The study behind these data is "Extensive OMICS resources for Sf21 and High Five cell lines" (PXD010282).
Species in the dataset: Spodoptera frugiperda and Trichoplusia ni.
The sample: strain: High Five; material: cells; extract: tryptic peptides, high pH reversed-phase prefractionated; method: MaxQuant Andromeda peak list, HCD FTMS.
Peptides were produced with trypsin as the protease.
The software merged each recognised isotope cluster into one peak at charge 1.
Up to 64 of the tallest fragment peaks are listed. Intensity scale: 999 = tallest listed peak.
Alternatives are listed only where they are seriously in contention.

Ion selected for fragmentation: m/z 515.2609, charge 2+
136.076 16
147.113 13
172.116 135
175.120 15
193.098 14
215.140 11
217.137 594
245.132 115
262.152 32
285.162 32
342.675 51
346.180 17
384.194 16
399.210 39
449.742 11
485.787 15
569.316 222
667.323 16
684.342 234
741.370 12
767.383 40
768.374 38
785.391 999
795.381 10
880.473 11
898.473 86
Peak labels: 785.391 y7 | 217.137 a2 | 684.342 y6 | 569.316 y5 | 245.132 b2 | 898.473 y8 | 342.675 y6^2+ | 767.383 y7-H2O | 399.210 y3 | 768.374 b7 | 262.152 y2 | 285.162 y5^2+ | 346.180 b3 | 384.194 y7-H2O^2+ | 667.323 y6-NH3 | 175.120 y1 | 449.742 y8^2+ | 215.140 int. IT | 880.473 y8-H2O
Best match: MITN[+0.9840]GIHSR
Posterior probability: 99%
Elemental formula: C42H72N14O14S | Calculated mass: 1028.5073 Da | Share of listed intensity explained: 92% | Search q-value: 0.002